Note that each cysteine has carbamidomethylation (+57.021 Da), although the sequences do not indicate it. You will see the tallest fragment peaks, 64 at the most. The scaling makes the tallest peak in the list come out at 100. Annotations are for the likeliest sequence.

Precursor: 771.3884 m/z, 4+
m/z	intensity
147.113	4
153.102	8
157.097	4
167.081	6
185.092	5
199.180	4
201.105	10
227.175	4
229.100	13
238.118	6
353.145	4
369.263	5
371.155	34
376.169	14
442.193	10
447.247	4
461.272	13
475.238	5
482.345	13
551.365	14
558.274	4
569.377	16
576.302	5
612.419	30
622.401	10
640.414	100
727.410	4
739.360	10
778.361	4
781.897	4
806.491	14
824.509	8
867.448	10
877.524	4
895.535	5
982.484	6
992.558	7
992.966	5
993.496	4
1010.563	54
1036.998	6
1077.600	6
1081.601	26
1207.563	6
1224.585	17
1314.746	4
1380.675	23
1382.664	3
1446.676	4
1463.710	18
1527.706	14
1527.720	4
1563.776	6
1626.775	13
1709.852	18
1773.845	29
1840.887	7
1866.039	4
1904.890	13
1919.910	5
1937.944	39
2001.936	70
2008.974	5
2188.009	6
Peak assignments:
147.113: y1
157.097: int(GV)
167.081: int(PS-H2O)
185.092: int(PS)
199.180: int(II-CO)
201.105: int(PM-CO)
227.175: int(II)
229.100: int(PM)
369.263: b3
371.155: int(PSAD)
376.169: int(PMF)
442.193: int(PSADA)
461.272: y4
475.238: int(PMFV)
482.345: b4
551.365: b5-H2O
569.377: b5
576.302: y5
612.419: a6
622.401: b6-H2O
640.414: b6
739.360: y6
806.491: b8-H2O
867.448: y7
877.524: b9-H2O
895.535: b9
982.484: y8
992.558: b10-H2O
992.966: y17-NH3++
1010.563: b10
1036.998: y18++
1081.601: b11
1207.563: y10-NH3
1224.585: y10
1380.675: y12
1463.710: y27++
1527.706: y13
1626.775: y14
1709.852: y15-CH4SO
1773.845: y15
1840.887: y16-CH4SO
1904.890: y16
1937.944: y17-CH4SO
2001.936: y17
2008.974: y18-CH4SO
2188.009: y19
Candidates:
  RVIISAPSADAPMFVM[Oxidation]GVNQDKYDNSLK - 0.98
PTMs: oxidation on M16
Formula: C134H216N36O43S2
Precursor mass error: -0.6 ppm
Observed mass: 3081.524 Da

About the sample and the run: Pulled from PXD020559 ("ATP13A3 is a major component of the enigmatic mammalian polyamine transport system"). Organism of origin: Cricetulus griseus. Protein cleavage by trypsin. MS/MS acquired on Q Exactive HF. Where isotope peaks gave a fragment's charge, it was converted to its singly charged m/z.